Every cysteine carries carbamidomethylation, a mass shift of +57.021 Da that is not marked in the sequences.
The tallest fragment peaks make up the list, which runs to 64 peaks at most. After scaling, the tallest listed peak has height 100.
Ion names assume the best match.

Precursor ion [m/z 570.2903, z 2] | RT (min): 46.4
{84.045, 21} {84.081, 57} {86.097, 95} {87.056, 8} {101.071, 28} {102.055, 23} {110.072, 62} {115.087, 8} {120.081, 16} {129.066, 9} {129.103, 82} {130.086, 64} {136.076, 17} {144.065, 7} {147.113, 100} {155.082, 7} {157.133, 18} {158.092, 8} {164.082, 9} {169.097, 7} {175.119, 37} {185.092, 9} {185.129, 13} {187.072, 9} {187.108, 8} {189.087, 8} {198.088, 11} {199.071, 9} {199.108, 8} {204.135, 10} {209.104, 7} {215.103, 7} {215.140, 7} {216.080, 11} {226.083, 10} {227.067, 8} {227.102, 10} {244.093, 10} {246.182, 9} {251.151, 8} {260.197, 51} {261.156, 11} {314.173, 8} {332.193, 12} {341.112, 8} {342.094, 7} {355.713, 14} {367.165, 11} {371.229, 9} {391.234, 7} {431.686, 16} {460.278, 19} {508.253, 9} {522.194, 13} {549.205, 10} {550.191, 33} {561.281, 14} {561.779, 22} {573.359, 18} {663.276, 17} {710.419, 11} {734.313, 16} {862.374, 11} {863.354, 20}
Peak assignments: y1 +K 147.11, y2 +L 260.20, y4 +AE 460.28, y5 +L 573.36, y6 +H 710.42, y6²⁺ 355.71, y7²⁺ +A 391.23, b2 +QD 244.09, y1-H2O 129.10, y1-NH3 130.09, y3-H2O 371.23, b2-H2O 226.08, b2-NH3 227.07, b3-H2O 341.11, b3-NH3 342.09, b5-H2O 549.21, b5-NH3 550.19, b6-NH3 663.28, b7-NH3 734.31, b7-H2O²⁺ 367.17, b8-H2O 862.37, b8-NH3 863.35, b8-H2O²⁺ 431.69, a1 101.07, parent-H2O²⁺ 561.28, parent-NH3²⁺ 561.78, internal-LA-CO 157.13, internal-LA 185.13, internal-DA 187.07, internal-AH 209.10, internal-HL 251.15, internal-LAE 314.17, E-H2O immonium 84.05, K-NH3 immonium 84.08, L/I immonium 86.10, E immonium 102.06, H immonium 110.07
Sequence: QDDAHLAELK - 99%
Modified residues: none; Formula: C48H78N14O18; Calculated mass: 1138.5619 Da; Error: +3.7 ppm; Backbone bonds with an ion: 7 of 9; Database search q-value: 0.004; Protein: Small ribosomal subunit protein uS19 (rps-15, Q9XVP0); Species: Caenorhabditis elegans

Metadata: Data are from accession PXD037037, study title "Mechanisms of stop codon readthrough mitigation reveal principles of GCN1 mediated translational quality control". The study's record names Caenorhabditis elegans and Homo sapiens. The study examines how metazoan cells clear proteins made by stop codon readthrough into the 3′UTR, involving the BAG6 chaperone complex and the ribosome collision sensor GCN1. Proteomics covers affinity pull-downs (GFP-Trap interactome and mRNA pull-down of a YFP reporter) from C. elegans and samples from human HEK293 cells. The digest was prepared with trypsin. Fragmentation was carried out by HCD, with Q Exactive HF as the instrument.